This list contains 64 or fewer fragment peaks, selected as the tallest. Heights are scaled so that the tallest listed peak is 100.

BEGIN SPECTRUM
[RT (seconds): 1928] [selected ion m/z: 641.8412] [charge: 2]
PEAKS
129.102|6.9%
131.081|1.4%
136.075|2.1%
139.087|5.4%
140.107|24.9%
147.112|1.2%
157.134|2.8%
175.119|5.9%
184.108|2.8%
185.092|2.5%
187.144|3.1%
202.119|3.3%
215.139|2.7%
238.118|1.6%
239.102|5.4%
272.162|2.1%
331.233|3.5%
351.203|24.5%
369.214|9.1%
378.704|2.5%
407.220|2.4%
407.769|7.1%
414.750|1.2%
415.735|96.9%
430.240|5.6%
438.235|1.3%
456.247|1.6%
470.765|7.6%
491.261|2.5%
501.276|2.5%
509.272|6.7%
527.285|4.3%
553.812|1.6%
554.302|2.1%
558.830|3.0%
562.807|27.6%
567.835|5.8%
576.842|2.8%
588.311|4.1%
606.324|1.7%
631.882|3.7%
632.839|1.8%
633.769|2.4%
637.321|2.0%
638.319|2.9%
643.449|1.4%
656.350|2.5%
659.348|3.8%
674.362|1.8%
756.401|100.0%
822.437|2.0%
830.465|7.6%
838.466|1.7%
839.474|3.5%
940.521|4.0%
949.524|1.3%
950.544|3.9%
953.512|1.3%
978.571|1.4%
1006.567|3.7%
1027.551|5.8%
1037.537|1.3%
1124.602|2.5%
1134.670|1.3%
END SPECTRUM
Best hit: ASPSK(+56.03)PASAPASR
Estimated confidence: 0.90
Modified residues: propionylation on K5
Elemental formula: C54H91N17O19
Theoretical neutral mass: 1281.6677 Da
Precursor mass error: +0.1 ppm
Explained intensity: 49%
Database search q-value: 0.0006
From protein: Microtubule-associated protein 4 (MAP4, P27816)
Position in protein: 786-798
Species: Homo sapiens
Precursor neutral mass: 1281.668 Da
Annotation:
mz,ion
175.119,y1
430.240,y4
501.276,y5
588.311,y6
659.348,y7
756.401,y8
378.704,y8++
940.521,y9
470.765,y9++
1027.551,y10
1124.602,y11
562.807,y11++
606.324,y12++
527.285,b5
238.118,b3-H2O
509.272,b5-H2O
131.081,a2
632.839,prec-H2O++
185.092,int(SP)
272.162,int(SK(+56.03))
351.203,int(PSK(+56.03)-H2O)
369.214,int(PSK(+56.03))
456.247,int(SPSK(+56.03))

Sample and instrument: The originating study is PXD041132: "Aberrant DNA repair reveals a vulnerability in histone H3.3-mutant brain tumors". Taxonomy: Homo sapiens. Digest: trypsin. The instrument was Q Exactive HF, and the fragmentation method was HCD.